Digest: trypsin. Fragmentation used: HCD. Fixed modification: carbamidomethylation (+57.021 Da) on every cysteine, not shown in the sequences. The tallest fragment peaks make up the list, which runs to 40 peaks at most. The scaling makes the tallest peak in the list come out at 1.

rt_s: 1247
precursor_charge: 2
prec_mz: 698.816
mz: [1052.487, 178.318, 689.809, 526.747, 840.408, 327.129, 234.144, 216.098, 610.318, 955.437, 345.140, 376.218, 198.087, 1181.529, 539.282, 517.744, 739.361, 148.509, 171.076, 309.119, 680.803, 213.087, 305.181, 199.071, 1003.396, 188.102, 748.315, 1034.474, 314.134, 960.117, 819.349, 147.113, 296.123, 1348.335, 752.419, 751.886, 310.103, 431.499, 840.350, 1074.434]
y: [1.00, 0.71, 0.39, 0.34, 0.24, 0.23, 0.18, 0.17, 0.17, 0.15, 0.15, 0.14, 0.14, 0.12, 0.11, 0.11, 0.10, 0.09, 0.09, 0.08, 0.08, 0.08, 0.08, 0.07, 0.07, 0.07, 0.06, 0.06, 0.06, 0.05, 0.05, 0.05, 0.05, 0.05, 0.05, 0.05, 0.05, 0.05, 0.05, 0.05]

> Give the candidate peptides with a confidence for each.
QSEPDTEAYAASK
Chance of being right: 99%
Not ruled out: none close

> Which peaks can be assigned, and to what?
1052.487 y10, 689.809 p-H2O²⁺, 526.747 y10²⁺, 840.408 y8, 327.129 b3-H2O, 234.144 y2, 216.098 b2, 610.318 y6, 955.437 y9, 345.140 b3, 376.218 y4, 198.087 b2-H2O, 1181.529 y11, 539.282 y5, 517.744 y10-H2O²⁺, 739.361 y7, 213.087 internal PD, 305.181 y3, 199.071 b2-NH3, 1003.396 b9-H2O, 188.102 a2, 1034.474 y10-H2O, 314.134 internal SEP, 147.113 y1, 296.123 internal SEP-H2O, 1074.434 b10-H2O